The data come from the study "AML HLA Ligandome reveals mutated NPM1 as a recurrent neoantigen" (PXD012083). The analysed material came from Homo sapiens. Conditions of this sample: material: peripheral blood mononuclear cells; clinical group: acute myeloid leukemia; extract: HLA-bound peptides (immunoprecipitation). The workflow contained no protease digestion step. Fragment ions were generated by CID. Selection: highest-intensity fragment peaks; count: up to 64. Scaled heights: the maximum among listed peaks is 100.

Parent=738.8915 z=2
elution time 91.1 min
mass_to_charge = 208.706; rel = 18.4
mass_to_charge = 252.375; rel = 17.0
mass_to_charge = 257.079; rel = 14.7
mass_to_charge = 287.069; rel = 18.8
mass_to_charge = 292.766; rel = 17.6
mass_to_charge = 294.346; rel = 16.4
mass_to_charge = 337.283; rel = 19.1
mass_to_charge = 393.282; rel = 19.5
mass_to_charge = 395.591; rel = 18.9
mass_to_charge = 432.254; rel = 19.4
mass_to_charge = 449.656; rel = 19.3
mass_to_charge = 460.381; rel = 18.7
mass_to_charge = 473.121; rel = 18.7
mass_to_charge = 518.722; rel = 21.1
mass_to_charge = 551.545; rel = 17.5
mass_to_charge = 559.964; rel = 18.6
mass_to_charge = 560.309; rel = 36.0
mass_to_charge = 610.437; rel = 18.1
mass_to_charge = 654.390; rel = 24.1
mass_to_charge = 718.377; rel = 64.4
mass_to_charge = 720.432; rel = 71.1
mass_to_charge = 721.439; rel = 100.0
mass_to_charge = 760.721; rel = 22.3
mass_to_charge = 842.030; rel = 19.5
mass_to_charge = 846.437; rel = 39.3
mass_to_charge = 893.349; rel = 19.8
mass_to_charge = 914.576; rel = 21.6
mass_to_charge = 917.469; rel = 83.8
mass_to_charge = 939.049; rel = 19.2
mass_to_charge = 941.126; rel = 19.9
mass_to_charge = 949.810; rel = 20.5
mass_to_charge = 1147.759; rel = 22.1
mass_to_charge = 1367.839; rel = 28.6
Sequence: FVVDVAQGTQVTGR
Match confidence: probable, 90%
Formula: C64H105N19O21
Monoisotopic mass: 1475.7732 Da
Precursor error: -3.2 ppm
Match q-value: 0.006
Assigned peaks: 432.254 y4, 718.377 y7, 846.437 y8, 560.309 b5, 917.469 b9